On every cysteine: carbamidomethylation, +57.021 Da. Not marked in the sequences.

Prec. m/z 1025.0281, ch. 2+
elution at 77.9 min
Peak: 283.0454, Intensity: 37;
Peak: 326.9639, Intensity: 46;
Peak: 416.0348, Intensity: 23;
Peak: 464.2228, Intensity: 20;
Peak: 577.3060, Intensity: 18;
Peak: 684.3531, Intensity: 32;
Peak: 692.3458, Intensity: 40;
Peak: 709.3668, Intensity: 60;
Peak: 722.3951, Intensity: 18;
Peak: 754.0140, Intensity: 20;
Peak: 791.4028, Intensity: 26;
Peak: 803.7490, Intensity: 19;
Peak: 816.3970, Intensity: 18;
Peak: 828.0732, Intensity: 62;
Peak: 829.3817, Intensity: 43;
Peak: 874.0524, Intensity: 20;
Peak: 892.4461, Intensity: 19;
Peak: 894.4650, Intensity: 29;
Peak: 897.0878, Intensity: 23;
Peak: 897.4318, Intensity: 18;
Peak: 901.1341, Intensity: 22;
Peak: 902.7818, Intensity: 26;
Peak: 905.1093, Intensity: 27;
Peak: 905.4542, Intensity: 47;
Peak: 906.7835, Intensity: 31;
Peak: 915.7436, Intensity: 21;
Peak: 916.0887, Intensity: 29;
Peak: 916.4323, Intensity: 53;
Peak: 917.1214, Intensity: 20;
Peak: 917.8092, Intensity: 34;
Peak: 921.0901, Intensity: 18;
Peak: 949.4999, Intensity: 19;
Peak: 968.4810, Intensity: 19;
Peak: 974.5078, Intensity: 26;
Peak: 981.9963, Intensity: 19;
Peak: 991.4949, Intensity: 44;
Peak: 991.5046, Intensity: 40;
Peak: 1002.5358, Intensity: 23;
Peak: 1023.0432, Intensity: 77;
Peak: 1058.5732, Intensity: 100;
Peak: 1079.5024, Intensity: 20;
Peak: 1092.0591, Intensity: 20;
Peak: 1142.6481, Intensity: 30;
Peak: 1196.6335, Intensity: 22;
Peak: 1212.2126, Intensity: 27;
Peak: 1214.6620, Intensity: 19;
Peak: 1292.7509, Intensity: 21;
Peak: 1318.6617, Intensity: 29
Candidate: VLMQDFTGVPAVVDLASMR (prob. 0.90)
Modified residues: none
Calculated mass: 2048.0435 Da
Precursor mass error: -0.9 ppm
Share of listed intensity explained: 20%
Order taken from the database: V1-T7, G8-V9, P10-V12, A16-R19
Peaks accounted for:
Peak: 283.0454, Intensity: 37 [n/a];
Peak: 326.9639, Intensity: 46 [n/a];
Peak: 416.0348, Intensity: 23 [n/a];
Peak: 464.2228, Intensity: 20 [y4];
Peak: 577.3060, Intensity: 18 [y5];
Peak: 684.3531, Intensity: 32 [n/a];
Peak: 692.3458, Intensity: 40 [y6];
Peak: 709.3668, Intensity: 60 [n/a];
Peak: 722.3951, Intensity: 18 [n/a];
Peak: 754.0140, Intensity: 20 [n/a];
Peak: 791.4028, Intensity: 26 [y7];
Peak: 803.7490, Intensity: 19 [n/a];
Peak: 816.3970, Intensity: 18 [n/a];
Peak: 828.0732, Intensity: 62 [n/a];
Peak: 829.3817, Intensity: 43 [n/a];
Peak: 874.0524, Intensity: 20 [n/a];
Peak: 892.4461, Intensity: 19 [n/a];
Peak: 894.4650, Intensity: 29 [n/a];
Peak: 897.0878, Intensity: 23 [n/a];
Peak: 897.4318, Intensity: 18 [n/a];
Peak: 901.1341, Intensity: 22 [n/a];
Peak: 902.7818, Intensity: 26 [n/a];
Peak: 905.1093, Intensity: 27 [n/a];
Peak: 905.4542, Intensity: 47 [n/a];
Peak: 906.7835, Intensity: 31 [n/a];
Peak: 915.7436, Intensity: 21 [n/a];
Peak: 916.0887, Intensity: 29 [n/a];
Peak: 916.4323, Intensity: 53 [n/a];
Peak: 917.1214, Intensity: 20 [n/a];
Peak: 917.8092, Intensity: 34 [n/a];
Peak: 921.0901, Intensity: 18 [n/a];
Peak: 949.4999, Intensity: 19 [n/a];
Peak: 968.4810, Intensity: 19 [n/a];
Peak: 974.5078, Intensity: 26 [n/a];
Peak: 981.9963, Intensity: 19 [n/a];
Peak: 991.4949, Intensity: 44 [b9];
Peak: 991.5046, Intensity: 40 [n/a];
Peak: 1002.5358, Intensity: 23 [n/a];
Peak: 1023.0432, Intensity: 77 [n/a];
Peak: 1058.5732, Intensity: 100 [y10];
Peak: 1079.5024, Intensity: 20 [n/a];
Peak: 1092.0591, Intensity: 20 [n/a];
Peak: 1142.6481, Intensity: 30 [n/a];
Peak: 1196.6335, Intensity: 22 [y12-H2O];
Peak: 1212.2126, Intensity: 27 [n/a];
Peak: 1214.6620, Intensity: 19 [y12];
Peak: 1292.7509, Intensity: 21 [n/a];
Peak: 1318.6617, Intensity: 29 [n/a]

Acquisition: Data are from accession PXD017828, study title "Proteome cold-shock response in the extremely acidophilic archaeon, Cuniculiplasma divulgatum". The sample was sourced from Cuniculiplasma divulgatum. Cells bead-beaten in ammonium bicarbonate with protease inhibitors; RapiGest denaturation, DTT/iodoacetamide, overnight trypsin digestion; glycophosphorylase B standard spiked; nanoACQUITY UPLC with SYNAPT G2-Si label-free quantification. Conditions of this sample: strain: S5 (JCM 30642T); material: cells; medium: modified DSMZ medium 88. The peptides come from proteins digested with trypsin.